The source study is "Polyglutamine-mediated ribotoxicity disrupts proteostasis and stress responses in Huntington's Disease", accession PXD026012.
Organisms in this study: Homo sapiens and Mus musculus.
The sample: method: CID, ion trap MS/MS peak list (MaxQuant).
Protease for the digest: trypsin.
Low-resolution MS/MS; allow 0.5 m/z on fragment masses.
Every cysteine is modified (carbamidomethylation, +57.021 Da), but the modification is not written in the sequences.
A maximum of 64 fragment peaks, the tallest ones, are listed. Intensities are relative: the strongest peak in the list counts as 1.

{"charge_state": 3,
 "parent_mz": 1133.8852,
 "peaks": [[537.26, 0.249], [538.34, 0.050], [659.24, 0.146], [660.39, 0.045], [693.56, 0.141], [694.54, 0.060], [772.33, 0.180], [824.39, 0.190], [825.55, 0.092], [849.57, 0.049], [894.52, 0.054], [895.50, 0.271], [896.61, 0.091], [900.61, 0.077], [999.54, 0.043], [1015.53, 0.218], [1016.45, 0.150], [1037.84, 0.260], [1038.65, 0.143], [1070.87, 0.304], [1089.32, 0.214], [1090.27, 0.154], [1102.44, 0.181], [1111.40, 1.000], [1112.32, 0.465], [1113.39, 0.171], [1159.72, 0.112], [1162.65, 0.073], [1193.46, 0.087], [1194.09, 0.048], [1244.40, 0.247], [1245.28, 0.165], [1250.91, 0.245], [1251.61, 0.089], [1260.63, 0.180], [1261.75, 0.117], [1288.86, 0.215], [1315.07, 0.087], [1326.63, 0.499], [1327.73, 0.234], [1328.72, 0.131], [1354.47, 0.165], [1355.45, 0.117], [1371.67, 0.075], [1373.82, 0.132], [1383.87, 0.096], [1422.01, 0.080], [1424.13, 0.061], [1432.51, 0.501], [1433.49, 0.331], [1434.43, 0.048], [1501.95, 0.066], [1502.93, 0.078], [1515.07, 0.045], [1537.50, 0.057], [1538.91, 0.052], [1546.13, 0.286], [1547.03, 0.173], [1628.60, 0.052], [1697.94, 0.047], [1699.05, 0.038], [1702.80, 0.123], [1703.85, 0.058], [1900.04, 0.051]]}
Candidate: (carb)-GAVTSEALKDPDVCTDPVQLTTYAMGVNIYK, probability 80%
Neutral mass: 3398.634 Da
Peaks accounted for: y4 at 537.26, y6 at 693.56, y7 at 824.39, y8 at 895.50, y10 at 1159.72, y11 at 1260.63, y15 at 1697.94, y15^2 at 849.57, y21^2 at 1193.46, y22^2 at 1250.91, y23^2 at 1315.07, y24^2 at 1371.67, b7 at 659.24, b8 at 772.33, b10 at 1015.53, b13 at 1326.63, b16 at 1702.80, b20^2 at 1070.87, b24^2 at 1288.86, b25^2 at 1354.47, b27^2 at 1432.51, b29^2 at 1546.13, b22-H2O^2 at 1162.65, y18^2 or y28-H2O^3 at 1037.84, y12 or b26-H2O^2 at 1373.82, y4 13C at 538.34, b7 13C at 660.39, y6 13C at 694.54, y7 13C at 825.55, y8 13C at 896.61, b10 13C at 1016.45, y11 13C at 1261.75, b13 13C at 1327.73, y15 13C at 1699.05, b16 13C at 1703.85